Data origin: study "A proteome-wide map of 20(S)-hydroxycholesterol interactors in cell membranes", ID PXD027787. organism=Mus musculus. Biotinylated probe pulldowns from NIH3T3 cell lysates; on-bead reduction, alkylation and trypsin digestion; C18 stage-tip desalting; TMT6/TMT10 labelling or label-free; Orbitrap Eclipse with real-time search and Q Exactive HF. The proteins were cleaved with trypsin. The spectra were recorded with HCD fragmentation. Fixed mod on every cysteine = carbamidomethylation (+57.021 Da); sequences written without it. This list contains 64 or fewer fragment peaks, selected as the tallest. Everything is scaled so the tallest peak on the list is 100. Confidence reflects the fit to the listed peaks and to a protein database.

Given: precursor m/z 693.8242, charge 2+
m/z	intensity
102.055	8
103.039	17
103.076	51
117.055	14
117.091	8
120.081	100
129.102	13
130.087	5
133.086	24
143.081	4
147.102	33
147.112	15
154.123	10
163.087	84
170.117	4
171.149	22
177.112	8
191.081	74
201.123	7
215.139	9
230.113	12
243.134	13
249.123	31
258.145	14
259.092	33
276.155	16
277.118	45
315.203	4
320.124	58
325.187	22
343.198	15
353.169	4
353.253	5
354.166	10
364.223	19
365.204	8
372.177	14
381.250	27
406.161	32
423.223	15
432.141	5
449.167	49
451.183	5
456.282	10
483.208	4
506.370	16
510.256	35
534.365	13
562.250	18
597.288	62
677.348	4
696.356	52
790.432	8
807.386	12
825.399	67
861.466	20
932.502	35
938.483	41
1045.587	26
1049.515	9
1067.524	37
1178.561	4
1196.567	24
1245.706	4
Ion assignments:
147.112 y1
276.155 y2
423.223 y3
510.256 y4
597.288 y5
696.356 y6
825.399 y7
938.483 y8
1067.524 y9
1196.567 y10
191.081 b1
320.124 b2
449.167 b3
562.250 b4
129.102 y1-H2O
130.087 y1-NH3
258.145 y2-H2O
807.386 y7-H2O
1049.515 y9-H2O
1178.561 y10-H2O
163.087 a1
215.139 EL-CO internal
243.134 EL internal
249.123 FE-CO internal
259.092 EE internal
277.118 FE internal
354.166 EEL-H2O internal
372.177 EEL internal
451.183 SSFE internal
102.055 imm. E
120.081 imm. F
Best match: (carb)-FEELEVSSFEK (confidence 90%)
Chemical formula: C62H91N13O23; Monoisotopic mass: 1385.6351 Da; Mass error: -0.9 ppm; Protein match: 3-ketodihydrosphingosine reductase (Kdsr, Q6GV12); Position in protein: 130-140; Measured neutral mass: 1385.634 Da